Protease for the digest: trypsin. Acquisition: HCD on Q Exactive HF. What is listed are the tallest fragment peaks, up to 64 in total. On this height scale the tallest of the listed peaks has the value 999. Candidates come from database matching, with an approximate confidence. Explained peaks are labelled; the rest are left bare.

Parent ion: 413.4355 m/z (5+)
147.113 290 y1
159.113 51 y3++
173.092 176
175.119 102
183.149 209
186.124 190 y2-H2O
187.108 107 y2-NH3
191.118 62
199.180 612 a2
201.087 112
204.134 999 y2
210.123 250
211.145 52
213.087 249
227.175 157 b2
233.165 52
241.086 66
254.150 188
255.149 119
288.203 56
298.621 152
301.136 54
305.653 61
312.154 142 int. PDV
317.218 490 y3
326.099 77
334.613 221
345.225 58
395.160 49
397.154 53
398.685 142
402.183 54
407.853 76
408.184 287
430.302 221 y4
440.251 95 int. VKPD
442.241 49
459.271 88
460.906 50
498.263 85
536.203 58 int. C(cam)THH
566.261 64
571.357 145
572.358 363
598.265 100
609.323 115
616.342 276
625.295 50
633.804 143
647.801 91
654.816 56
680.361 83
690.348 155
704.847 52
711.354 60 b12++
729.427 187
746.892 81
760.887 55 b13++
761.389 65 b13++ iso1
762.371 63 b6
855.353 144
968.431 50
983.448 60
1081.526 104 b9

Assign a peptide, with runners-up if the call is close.
LLC(cam)THHYGVKPDVILLGK
Estimated probability: 0.99

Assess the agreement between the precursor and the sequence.
Error +0.7 ppm vs. calculated m/z 413.4352.

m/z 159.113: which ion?
m/z 159.113 corresponds to y3++, i.e. the last 3 residues (LGK), charge 2+.

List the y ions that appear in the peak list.
y1, y2, y3 and y4.